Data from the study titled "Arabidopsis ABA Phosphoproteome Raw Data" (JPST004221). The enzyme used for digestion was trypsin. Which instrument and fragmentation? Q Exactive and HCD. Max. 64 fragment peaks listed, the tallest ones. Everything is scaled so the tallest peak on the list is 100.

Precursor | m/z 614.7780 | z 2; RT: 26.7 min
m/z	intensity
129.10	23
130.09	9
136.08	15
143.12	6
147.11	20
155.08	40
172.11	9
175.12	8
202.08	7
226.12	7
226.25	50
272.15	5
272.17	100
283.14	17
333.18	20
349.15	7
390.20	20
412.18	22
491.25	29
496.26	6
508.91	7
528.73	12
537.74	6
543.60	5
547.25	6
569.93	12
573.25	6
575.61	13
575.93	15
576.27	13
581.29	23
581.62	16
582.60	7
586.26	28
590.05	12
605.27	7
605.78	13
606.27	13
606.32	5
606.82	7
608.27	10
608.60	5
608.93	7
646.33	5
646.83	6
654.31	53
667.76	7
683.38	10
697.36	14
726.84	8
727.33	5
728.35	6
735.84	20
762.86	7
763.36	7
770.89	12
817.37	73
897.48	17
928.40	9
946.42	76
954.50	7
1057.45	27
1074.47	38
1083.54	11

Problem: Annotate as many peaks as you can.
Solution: [(147.11, "y1 +K"), (333.18, "y3 +GE"), (390.20, "y4 +G"), (491.25, "y5 +T"), (654.31, "y6 +Y"), (817.37, "y7 +Y"), (946.42, "y8 +E"), (1074.47, "y9 +Q"), (537.74, "y9^2"), (586.26, "y10^2 +P"), (155.08, "b2 +GP"), (283.14, "b3 +Q"), (412.18, "b4 +E"), (129.10, "y1-H2O"), (130.09, "y1-NH3"), (928.40, "y8-H2O"), (1057.45, "y9-NH3"), (528.73, "y9-H2O^2"), (605.78, "prec-H2O^2"), (606.27, "prec-NH3^2"), (226.12, "internal-PQ"), (136.08, "Imm-Y")]

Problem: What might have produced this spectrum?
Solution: GPQEYYTGGEK
Assignment confidence: 99%